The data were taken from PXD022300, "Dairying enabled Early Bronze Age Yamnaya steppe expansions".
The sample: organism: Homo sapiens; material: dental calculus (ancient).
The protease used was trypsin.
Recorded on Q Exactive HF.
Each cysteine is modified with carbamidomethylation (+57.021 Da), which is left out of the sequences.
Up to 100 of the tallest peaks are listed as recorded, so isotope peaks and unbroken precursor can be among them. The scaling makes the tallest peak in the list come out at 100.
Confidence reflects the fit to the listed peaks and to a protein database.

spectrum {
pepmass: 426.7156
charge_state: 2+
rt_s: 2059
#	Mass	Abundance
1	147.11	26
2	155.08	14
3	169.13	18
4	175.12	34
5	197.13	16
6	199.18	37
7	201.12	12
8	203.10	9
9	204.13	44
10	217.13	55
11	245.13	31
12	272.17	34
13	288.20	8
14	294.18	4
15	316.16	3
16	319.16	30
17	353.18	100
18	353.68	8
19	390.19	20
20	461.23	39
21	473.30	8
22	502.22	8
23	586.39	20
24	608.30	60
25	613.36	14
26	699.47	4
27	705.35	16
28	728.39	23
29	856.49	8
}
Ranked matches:
1. FPFAAN[+0.9840]GK - 99%
Modifications: deamidation on N6; Calculated mass: 851.4178 Da; Explained intensity: 63%; Precursor neutral mass: 851.417 Da; Order not shown by the fragments: none
Ion assignments:
y1+: 147.11
y2+: 204.13
a2+: 217.13
b2+: 245.13
int(PFA): 316.16
y3+: 319.16
y7++: 353.18
y7++ M+1: 353.68
y4+: 390.19
y5+: 461.23
int(PFAAN[+0.9840]): 502.22
y6+: 608.30
y7+: 705.35